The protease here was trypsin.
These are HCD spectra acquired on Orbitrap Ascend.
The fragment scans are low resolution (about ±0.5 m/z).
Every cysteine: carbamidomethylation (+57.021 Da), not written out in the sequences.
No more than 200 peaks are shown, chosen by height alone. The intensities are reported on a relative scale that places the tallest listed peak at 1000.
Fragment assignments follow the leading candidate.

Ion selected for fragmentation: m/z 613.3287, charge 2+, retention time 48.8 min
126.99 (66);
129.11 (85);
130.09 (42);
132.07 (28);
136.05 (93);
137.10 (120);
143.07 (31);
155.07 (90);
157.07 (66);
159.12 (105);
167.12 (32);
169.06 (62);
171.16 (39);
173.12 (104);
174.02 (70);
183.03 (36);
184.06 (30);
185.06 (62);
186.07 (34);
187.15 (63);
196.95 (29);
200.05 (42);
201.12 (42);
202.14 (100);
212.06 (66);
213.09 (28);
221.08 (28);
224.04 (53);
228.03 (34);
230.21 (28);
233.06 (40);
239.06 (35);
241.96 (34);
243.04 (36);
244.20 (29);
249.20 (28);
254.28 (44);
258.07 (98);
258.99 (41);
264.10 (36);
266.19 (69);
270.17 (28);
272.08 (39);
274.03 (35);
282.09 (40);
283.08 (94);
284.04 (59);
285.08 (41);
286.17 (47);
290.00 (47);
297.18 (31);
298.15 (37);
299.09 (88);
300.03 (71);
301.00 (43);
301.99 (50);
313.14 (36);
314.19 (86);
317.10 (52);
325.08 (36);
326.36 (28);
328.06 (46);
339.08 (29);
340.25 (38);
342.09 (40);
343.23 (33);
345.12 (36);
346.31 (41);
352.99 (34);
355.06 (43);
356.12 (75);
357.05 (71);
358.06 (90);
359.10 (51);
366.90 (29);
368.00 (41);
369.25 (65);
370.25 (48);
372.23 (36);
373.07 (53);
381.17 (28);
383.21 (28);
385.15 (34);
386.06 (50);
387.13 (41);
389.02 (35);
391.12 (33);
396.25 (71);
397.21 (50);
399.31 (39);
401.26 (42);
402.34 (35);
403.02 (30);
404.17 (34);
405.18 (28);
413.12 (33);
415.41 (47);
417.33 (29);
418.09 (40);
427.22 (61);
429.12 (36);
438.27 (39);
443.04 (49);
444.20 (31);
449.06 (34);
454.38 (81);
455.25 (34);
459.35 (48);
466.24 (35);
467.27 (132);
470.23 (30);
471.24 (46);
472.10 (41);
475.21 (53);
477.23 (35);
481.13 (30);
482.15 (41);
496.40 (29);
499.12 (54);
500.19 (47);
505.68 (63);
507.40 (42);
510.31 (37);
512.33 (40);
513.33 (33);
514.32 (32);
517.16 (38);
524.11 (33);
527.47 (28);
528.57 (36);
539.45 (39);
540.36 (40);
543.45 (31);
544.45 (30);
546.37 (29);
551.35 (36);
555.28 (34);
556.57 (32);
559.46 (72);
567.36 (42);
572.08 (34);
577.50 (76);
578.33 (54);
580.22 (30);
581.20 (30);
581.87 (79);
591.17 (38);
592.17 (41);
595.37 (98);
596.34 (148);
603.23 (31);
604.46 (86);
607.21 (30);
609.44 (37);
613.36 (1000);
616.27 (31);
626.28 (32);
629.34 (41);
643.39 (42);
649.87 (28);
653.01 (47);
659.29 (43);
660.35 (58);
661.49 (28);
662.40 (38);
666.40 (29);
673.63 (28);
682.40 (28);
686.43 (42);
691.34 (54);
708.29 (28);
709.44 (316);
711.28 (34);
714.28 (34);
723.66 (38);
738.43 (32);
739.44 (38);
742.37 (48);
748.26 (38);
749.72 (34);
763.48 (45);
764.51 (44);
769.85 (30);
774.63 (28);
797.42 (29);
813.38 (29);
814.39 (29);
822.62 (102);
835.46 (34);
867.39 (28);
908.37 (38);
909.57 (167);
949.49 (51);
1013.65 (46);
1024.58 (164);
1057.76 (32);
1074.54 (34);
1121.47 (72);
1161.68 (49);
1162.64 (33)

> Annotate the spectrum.
709.44 (y6) | 909.57 (y8) | 1024.58 (y9) | 596.34 (y5) | 467.27 (y4) | 137.10 (y1-H2O) | 822.62 (y7) | 202.14 (b2) | 155.07 (y1) | 299.09 (b3-H2O) | 604.46 (parent-H2O++) | 396.25 (y3) | 185.06 (b2-NH3) | 317.10 (b3) | 742.37 (b7-NH3) | 517.16 (b5) | 404.17 (b4) | 813.38 (b8-NH3)

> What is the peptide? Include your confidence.
NSDSILEAIQK[Label:13C(6)15N(2)]
ID confidence: 99%